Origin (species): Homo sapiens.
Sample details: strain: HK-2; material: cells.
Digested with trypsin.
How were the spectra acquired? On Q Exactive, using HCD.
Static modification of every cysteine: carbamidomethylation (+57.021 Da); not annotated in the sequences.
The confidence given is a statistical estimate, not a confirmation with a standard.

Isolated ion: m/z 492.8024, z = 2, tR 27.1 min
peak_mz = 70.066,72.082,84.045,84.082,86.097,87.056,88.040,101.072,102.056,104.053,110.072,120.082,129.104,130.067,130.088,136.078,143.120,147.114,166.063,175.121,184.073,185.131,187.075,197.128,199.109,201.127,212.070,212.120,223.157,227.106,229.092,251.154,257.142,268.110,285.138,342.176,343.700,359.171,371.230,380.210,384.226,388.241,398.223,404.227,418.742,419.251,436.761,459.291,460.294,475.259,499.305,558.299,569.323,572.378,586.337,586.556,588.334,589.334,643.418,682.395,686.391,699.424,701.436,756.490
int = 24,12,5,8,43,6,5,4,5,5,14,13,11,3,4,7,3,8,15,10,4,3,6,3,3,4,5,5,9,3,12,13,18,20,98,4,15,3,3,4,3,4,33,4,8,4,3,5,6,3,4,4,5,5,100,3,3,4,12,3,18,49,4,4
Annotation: 147.114 (y1); 459.291 (y4); 572.378 (y5); 643.418 (y6); 756.490 (y7); 229.092 (b2); 342.176 (b3); 130.088 (y1-NH3); 371.230 (y3-NH3); 212.070 (b2-NH3); 87.056 (a1); 84.045 (immonium Q-NH3); 84.082 (immonium K-NH3); 86.097 (immonium L/I); 101.072 (immonium Q)
Ranked matches:
#1 NNIALAQIK, probability 0.75
#2 other, probability 0.25
Neutral mass: 983.590 Da